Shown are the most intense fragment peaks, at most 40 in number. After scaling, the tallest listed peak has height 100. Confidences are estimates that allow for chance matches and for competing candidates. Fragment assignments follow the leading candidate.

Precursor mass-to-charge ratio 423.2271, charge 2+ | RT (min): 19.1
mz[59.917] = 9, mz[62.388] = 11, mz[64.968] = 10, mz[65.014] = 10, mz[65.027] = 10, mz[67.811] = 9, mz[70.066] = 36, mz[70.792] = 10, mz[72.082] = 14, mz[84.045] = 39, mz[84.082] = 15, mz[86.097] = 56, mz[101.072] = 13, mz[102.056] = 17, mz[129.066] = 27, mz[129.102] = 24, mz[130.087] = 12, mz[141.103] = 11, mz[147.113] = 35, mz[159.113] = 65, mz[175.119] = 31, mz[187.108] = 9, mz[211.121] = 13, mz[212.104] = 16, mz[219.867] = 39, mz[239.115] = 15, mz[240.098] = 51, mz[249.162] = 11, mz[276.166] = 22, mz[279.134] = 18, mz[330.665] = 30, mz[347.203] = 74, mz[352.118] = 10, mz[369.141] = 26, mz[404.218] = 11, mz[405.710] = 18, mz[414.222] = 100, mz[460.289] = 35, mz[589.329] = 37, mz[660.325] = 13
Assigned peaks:
- immonium E-H2O, 84.05
- immonium L/I, 86.10
- a1, 101.07
- immonium E, 102.06
- y1, 175.12
- b2-H2O, 239.12
- b2-NH3, 240.10
- y2, 276.17
- y3, 347.20
- b3-NH3, 369.14
- parent-H2O²⁺, 414.22
- y4, 460.29
- y5, 589.33
First choice: QQEIATR
How sure: very high
Chemical formula: C34H60N12O13
Calculated mass: 844.4403 Da
Error: -0.7 ppm
Matched intensity: 51%
Backbone bonds with an ion: 5 of 6
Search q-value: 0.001
Protein: Large ribosomal subunit protein mL52 (mRpL52, Q7JWG9)
Location: 76-82
Observed mass: 844.440 Da
Residues whose order the peaks leave open: none

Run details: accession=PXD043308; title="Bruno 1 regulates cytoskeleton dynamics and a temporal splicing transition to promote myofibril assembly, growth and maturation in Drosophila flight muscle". Species sampled: Drosophila melanogaster. Sample details: material: flight muscle. Proteins were digested with trypsin. Acquisition: HCD on Q Exactive HF.